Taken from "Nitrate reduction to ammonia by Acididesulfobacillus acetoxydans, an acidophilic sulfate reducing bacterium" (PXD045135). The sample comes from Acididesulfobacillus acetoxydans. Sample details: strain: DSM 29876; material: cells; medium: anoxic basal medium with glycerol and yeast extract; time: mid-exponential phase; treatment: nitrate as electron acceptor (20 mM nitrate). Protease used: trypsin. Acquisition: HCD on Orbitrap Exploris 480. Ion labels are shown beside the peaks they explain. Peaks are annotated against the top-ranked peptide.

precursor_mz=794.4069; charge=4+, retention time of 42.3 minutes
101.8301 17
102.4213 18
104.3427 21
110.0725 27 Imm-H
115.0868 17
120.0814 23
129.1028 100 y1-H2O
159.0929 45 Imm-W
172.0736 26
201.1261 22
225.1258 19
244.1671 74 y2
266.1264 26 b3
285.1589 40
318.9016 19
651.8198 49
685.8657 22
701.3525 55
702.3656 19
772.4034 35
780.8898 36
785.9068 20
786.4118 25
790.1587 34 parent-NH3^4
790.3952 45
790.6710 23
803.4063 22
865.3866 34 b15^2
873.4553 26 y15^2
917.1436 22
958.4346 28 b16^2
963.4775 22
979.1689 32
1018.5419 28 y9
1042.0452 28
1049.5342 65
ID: GAHYKPDYPERDDANWLKTTLATWTPK (0.60) / another sequence or form (0.40)
Precursor neutral mass: 3173.598 Da